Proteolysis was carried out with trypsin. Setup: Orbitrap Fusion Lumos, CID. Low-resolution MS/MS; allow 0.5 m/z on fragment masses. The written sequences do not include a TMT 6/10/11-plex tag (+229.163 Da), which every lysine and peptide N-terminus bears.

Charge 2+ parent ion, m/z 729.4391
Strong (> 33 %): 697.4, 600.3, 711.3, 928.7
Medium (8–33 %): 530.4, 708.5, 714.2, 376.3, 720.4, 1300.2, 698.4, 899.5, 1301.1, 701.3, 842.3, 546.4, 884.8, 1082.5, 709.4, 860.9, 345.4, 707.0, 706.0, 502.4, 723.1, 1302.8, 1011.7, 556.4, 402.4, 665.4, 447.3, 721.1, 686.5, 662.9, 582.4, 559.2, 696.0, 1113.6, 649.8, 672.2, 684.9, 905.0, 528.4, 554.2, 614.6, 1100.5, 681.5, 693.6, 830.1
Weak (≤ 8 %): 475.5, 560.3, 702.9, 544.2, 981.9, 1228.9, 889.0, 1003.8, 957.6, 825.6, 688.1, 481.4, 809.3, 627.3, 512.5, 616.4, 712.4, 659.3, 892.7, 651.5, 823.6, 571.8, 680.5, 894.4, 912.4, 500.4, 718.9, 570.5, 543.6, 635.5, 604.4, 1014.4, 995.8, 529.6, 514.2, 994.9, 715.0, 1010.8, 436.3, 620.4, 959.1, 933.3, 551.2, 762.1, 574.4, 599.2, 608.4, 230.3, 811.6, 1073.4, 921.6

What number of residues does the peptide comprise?
10 residues.

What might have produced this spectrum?
DGQPATLVAK, almost certain

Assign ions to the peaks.
928.7: y7, 530.4: b3, 376.3: y1, 720.4: prec-H2O^2, 546.4: y3, 1082.5: b9, 345.4: b1, 502.4: a3, 1011.7: b8, 402.4: b2, 447.3: y2, 1113.6: y9, 528.4: y3-H2O, 681.5: b5-NH3, 627.3: b4, 659.3: y4, 680.5: b5-H2O, 912.4: b7

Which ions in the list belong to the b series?
b1, b2, b3, b4, b7, b8 and b9.

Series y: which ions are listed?
y1, y2, y3, y4, y7 and y9.